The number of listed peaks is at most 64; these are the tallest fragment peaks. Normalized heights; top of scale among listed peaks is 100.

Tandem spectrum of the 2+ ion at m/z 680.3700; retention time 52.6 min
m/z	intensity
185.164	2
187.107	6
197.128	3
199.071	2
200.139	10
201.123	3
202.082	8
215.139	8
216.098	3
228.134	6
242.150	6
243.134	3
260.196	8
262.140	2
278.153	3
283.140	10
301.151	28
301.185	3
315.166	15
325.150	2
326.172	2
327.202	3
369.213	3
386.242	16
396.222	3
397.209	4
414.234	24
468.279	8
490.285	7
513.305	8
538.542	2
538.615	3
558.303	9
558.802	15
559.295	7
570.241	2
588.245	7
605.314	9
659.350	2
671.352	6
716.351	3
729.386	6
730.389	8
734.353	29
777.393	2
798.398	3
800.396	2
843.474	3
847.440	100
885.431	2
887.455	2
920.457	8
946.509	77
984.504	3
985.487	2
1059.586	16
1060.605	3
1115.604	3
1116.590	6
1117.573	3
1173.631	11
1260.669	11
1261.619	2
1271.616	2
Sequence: VSNLVIEDTELK, probability 99%
Elemental formula: C59H102N14O22 | Protein match: Adenylyl cyclase-associated protein 1 (CAP1, Q01518) | Location: 337-348 | Species: Homo sapiens | Neutral mass: 1358.725 Da | Residues whose order the peaks leave open: T9-E10, L11-K12
Peak assignments:
185.164	2	?
187.107	6	b(2)
197.128	3	?
199.071	2	?
200.139	10	int. NL-CO
201.123	3	?
202.082	8	int. SN
215.139	8	int. IE-CO
216.098	3	?
228.134	6	int. NL
242.150	6	?
243.134	3	int. IE
260.196	8	y(2)
262.140	2	?
278.153	3	?
283.140	10	b(3)-H2O
301.151	28	b(3)
301.185	3	?
315.166	15	int. SNL
325.150	2	?
326.172	2	?
327.202	3	int. NLV
369.213	3	?
386.242	16	a(4)
396.222	3	b(4)-H2O
397.209	4	b(4)-NH3
414.234	24	b(4)
468.279	8	?
490.285	7	y(4)
513.305	8	b(5)
538.542	2	?
538.615	3	?
558.303	9	?
558.802	15	?
559.295	7	?
570.241	2	?
588.245	7	?
605.314	9	y(5)
659.350	2	?
671.352	6	?
716.351	3	y(6)-H2O
729.386	6	?
730.389	8	?
734.353	29	y(6)
777.393	2	?
798.398	3	?
800.396	2	?
843.474	3	?
847.440	100	y(7)
885.431	2	?
887.455	2	?
920.457	8	?
946.509	77	y(8)
984.504	3	?
985.487	2	?
1059.586	16	y(9)
1060.605	3	?
1115.604	3	?
1116.590	6	?
1117.573	3	?
1173.631	11	y(10)
1260.669	11	y(11)
1261.619	2	?
1271.616	2	?

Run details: The biological material was derived from Homo sapiens. MS/MS fragmentation: HCD.